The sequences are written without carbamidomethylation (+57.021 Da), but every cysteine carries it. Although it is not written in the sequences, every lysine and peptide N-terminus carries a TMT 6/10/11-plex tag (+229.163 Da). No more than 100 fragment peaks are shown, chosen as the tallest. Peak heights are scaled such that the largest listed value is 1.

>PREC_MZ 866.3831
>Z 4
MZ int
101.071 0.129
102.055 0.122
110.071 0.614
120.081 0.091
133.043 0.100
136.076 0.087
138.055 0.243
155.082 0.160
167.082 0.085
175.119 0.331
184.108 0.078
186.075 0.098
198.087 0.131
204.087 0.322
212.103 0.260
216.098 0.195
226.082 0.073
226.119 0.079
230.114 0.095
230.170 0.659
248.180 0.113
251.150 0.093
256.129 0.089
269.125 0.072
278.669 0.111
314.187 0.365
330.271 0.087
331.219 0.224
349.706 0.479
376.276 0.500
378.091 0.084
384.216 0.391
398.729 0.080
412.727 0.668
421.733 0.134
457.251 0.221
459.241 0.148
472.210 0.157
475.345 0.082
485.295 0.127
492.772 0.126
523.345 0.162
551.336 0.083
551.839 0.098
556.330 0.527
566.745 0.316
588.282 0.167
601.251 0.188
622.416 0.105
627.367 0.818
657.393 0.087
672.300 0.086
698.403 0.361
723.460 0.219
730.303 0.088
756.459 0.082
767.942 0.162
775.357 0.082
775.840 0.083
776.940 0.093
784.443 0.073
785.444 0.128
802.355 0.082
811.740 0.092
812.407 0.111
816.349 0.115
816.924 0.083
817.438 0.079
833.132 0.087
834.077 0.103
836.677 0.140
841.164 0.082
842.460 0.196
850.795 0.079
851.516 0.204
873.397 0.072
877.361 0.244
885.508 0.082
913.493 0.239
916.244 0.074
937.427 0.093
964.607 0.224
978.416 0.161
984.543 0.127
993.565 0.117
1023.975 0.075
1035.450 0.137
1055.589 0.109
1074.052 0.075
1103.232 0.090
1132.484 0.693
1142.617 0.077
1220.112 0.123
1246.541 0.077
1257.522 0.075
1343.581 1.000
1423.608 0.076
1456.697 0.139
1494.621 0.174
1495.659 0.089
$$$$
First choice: TPGAAASGAAASSNDGNCGCLPNPGTFEECHR - 99%
Elemental formula: C136[13C]4H217N44[15N]O52S3
Monoisotopic mass: 3461.4986 Da
Intensity explained: 50%
Cleavages seen: 21 of 31
Protein: Mitochondrial import receptor subunit TOM40 homolog (Tomm40, Q75Q40)
Location: 57-88
Organism: Rattus norvegicus
Neutral mass: 3461.503 Da
Residues whose order the peaks leave open: P2-G3, S13-L21, C30-H31
Ions assigned: 102.06 [immonium E], 110.07 [immonium H], 120.08 [immonium F], 133.04 [immonium C(cam)], 175.12 [y1], 198.09 [int ASG-18], 212.10 [int AAS-18], 216.10 [int ASG], 226.12 [int PGA], 230.11 [int AAS], 230.17 [whole tag], 256.13 [int PGT], 269.13 [int NPG], 331.22 [b1], 378.09 [int CGC], 472.21 [y3], 485.30 [b3], 556.33 [b4], 566.75 [y9^2+], 601.25 [y4], 627.37 [b5], 672.30 [y11^2+], 698.40 [b6], 730.30 [y5], 785.44 [b7], 842.46 [b8], 877.36 [y6], 885.51 [a9], 913.49 [b9], 978.42 [y7], 984.54 [b10], 1035.45 [y8], 1055.59 [b11], 1132.48 [y9], 1142.62 [b12], 1246.54 [y10], 1343.58 [y11]

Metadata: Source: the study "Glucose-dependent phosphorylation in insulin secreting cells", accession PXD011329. The origin of the sample is Rattus norvegicus. Experimental condition: strain: INS-1E; material: cell lysate; medium: Krebs-Ringer bicarbonate HEPES buffer; extract: TiO2 phosphopeptide-enriched; multiplexed conditions: high glucose 16.7 mM and low glucose 2.5 mM at 5, 30 and 60 min. The sample was digested using trypsin. Acquisition instrument: LTQ Orbitrap Elite.